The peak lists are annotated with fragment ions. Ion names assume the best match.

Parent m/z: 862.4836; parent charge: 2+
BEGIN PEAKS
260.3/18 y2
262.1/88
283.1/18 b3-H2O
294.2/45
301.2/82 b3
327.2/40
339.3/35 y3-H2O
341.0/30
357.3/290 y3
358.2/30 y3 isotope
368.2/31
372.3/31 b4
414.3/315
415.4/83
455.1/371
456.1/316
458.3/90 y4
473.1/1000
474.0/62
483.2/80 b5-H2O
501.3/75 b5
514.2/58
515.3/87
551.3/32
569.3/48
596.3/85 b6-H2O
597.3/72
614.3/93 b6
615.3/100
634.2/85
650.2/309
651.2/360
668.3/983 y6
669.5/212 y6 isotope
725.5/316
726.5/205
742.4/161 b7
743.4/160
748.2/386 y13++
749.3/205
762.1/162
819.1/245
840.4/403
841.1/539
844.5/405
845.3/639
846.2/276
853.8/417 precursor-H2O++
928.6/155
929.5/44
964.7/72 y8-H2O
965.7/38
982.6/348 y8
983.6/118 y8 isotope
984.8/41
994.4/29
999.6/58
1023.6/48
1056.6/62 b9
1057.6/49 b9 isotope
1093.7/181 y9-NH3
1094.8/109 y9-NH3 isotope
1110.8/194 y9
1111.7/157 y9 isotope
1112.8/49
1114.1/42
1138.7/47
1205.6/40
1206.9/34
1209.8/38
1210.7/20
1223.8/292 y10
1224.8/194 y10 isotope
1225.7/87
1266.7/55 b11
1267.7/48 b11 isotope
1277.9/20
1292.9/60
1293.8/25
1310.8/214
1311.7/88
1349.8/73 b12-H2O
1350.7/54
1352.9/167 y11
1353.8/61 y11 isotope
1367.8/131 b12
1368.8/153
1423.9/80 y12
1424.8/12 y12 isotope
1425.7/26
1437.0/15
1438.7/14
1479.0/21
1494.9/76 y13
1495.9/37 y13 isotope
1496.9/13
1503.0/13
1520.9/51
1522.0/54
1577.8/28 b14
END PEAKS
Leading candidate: TQAAELQE(cam)KPLTPLK
Reliability: toss-up, 50%
Close rivals: TQAAELQEK(cam)PLTPLK (long shot, 20%)
Neutral mass: 1722.953 Da

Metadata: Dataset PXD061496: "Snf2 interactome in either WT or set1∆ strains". Derived from Saccharomyces cerevisiae. Conditions of this sample: material: Snf2-GFP affinity purification; extract: GFP nanobody pull-down, in-gel trypsin digest. Enzyme used for proteolysis: trypsin. Instrument: Orbitrap Fusion. Fragments were measured at unit resolution, so match them within 0.5 m/z.